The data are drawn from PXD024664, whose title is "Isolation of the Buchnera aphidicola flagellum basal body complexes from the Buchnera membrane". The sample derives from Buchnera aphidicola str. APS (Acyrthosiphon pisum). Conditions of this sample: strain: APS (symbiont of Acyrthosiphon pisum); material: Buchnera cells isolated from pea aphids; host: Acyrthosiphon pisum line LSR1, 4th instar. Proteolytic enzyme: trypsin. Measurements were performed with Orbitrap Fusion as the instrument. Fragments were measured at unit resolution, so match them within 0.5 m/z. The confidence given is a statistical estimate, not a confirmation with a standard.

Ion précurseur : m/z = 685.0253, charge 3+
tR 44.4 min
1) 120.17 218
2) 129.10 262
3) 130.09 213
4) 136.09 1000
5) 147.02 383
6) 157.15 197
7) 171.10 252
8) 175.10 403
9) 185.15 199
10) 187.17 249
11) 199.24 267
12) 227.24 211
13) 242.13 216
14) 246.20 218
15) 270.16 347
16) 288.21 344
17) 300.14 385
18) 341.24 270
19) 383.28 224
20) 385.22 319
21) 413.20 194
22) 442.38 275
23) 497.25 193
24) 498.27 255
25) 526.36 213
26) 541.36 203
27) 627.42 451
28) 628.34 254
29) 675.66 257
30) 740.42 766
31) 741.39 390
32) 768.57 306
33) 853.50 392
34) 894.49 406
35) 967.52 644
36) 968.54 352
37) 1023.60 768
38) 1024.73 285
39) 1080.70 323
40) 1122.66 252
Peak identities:
ion	m/z
immonium F	120.17
y1-18	129.10
immonium Y	136.09
y1	147.02
b2	171.10
y2	246.20
b3	300.14
b4	413.20
a5	498.27
b5	526.36
b7	768.57
y8	894.49
y9	1023.60
y9+i	1024.73
y10	1122.66
Peptide: IGEIIQNYVESNNFSVVK
Reliability: almost certain
Molecular formula: C92H145N23O30
Precursor error: +0.6 ppm
Backbone bonds with an ion: 10 of 17
Source protein: Methionine aminopeptidase (map, P57324)
Residues: 149-166
Measured neutral mass: 2052.054 Da
Residues the ladder does not order: I1-G2, Q6-N7, S11-V16